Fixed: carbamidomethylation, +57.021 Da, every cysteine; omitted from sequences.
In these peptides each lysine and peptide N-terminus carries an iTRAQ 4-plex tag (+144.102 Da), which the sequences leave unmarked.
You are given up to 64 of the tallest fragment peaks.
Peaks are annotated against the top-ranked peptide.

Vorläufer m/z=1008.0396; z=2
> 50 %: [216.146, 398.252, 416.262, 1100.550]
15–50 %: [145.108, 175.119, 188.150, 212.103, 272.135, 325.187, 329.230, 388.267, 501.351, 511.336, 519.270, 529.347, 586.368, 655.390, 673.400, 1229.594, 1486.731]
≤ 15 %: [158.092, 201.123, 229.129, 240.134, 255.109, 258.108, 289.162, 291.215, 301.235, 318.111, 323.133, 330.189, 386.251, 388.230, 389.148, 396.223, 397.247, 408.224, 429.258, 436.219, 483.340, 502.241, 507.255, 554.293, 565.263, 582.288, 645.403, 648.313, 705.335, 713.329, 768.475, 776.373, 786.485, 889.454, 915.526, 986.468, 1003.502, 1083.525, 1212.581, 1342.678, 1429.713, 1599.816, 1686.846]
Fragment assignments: 1100.550 [y10], 398.252 [b3-18], 216.146 [b1], 416.262 [b3], 329.230 [b2], 655.390 [b6-18], 188.150 [a1], 1486.731 [y14], 175.119 [y1], 511.336 [b4-18], 586.368 [b5], 519.270 [y4], 145.108 [cleaved tag], 673.400 [b6], 212.103 [int PN], 388.267 [a3], 325.187 [int PNL], 529.347 [b4], 272.135 [y2-17], 1229.594 [y11], 501.351 [a4], 915.526 [b8], 776.373 [y7], 301.235 [a2], 705.335 [y6], 1083.525 [y10-17], 1342.678 [y12], 768.475 [b7-18], 1429.713 [y13], 582.288 [int PNLAGE], 1686.846 [y16], 396.223 [int PNLA], 645.403 [a6], 289.162 [y2], 1599.816 [y15], 889.454 [y8], 986.468 [y9-17], 1003.502 [y9], 388.230 [y3], 786.485 [b7], 389.148 [int AGEM], 158.092 [y1-17], 318.111 [int GEM], 258.108 [int AGE], 201.123 [int LS], 648.313 [y5], 502.241 [y4-17]
Assignment: ALSLGSLEPNLAGEMVNR
ID confidence: very high
Modified residues: only the fixed ones | Calculated monoisotopic mass: 2014.0639 Da | Mass error: +0.4 ppm | Backbone bonds with an ion: 17 of 17 | Protein: Adhesion G-protein coupled receptor G2 (Adgrg2, Q8CJ12) | Protein positions: 379-396 | Taxon: Mus musculus | Observed mass: 2014.065 Da | Stretches of unproven order: none

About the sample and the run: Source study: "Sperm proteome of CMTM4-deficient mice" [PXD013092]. Sampled organism(s): Mus musculus. The sample: material: sperm; itraq mix: Cmtm4 knockout and wild type. Enzyme used for proteolysis: trypsin. Acquisition was done on Q Exactive.